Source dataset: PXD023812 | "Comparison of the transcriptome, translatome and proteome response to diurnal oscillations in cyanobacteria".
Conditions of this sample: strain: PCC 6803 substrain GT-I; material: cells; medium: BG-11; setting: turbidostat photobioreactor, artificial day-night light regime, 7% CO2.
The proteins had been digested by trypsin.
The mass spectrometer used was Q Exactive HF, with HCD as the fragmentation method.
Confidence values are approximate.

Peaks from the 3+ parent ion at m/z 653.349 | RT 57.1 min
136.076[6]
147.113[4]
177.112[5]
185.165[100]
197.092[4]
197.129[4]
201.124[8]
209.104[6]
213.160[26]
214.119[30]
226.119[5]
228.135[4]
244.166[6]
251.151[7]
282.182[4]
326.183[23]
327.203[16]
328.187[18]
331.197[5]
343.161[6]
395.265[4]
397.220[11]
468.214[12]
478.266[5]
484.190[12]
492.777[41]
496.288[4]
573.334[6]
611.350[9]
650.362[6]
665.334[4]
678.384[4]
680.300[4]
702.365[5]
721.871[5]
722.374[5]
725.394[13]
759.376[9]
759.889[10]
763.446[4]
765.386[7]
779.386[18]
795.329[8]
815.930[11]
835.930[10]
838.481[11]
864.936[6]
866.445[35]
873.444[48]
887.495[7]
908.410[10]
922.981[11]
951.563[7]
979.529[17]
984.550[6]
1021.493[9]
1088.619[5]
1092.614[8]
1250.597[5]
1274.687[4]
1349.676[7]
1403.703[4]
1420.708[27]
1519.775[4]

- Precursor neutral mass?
  Computed: 1957.025 Da. Method: (m/z − 1.00728) × 3.

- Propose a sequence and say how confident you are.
  LVDLNEGEHLITQVAHLG (firm, 99%)

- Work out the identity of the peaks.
  185.165,a2
873.444,y16++
213.160,b2
326.183,y3
328.187,b3
725.394,y7
838.481,y8
815.930,y15++
397.220,y4
922.981,y17++
251.151,int HL
951.563,y9
864.936,y16-NH3++
209.104,int AH
343.161,int DLN
1088.619,y10
702.365,y13++
228.135,int LN
1274.687,y12
496.288,y5

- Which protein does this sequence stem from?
  DNA topoisomerase 4 subunit A (parC, P73077), residues 903 to 920.

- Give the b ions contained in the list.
  b2 and b3.